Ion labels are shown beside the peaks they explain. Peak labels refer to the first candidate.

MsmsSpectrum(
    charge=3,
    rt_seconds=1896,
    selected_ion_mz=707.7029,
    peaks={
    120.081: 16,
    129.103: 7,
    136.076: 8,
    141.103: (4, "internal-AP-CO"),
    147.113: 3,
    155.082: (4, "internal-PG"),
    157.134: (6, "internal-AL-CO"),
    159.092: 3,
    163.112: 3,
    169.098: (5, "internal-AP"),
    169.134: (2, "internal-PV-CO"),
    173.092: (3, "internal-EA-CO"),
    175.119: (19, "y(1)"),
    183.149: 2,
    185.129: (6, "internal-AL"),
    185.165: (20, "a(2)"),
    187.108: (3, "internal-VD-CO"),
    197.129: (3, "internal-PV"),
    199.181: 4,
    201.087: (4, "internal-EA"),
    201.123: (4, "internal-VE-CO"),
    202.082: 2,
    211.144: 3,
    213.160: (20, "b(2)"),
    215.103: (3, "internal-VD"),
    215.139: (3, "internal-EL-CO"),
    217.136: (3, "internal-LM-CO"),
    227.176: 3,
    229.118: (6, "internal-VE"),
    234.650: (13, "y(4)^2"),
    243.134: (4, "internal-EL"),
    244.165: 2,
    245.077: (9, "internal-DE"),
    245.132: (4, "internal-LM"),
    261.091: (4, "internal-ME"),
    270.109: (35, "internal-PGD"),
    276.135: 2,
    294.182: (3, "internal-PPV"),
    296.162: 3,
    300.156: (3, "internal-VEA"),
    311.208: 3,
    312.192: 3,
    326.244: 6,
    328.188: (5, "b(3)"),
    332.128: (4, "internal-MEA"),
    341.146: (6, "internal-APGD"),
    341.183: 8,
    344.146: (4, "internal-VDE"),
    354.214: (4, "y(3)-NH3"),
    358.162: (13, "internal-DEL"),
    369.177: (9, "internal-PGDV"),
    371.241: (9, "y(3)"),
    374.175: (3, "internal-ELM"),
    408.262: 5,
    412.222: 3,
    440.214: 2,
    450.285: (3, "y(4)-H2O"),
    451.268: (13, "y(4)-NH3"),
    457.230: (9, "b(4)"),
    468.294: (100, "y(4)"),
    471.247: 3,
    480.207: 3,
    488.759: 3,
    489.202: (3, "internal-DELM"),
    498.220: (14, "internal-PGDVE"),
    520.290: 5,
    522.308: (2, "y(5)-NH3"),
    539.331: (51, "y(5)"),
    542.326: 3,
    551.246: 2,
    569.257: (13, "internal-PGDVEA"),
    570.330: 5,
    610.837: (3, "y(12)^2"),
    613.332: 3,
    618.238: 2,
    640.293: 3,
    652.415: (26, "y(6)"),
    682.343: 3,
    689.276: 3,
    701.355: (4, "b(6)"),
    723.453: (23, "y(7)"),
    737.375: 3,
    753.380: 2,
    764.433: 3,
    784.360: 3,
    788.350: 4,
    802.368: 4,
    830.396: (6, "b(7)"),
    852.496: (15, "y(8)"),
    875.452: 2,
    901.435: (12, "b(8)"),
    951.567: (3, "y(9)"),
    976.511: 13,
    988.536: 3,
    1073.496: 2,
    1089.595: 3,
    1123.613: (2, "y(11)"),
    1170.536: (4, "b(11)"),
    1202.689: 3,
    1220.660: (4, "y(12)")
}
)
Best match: LVDELMEAPGDVEALAPPVR
Match probability: 99%
Alternative assignments: none
PTMs: none
Error: +2.1 ppm
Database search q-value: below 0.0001
Residues whose order the peaks leave open: L1-V2, L5-M6, G10-D11, P18-V19

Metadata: The sample under study is from Homo sapiens. Recorded for this sample: strain: Panc-1; material: pancreatic ductal adenocarcinoma cells; treatment: pull-down with bait Flag-PAI-1; extract: anti-Flag immunoprecipitate. Proteolysis: trypsin. Spectra from Q Exactive Plus, fragmentation method HCD.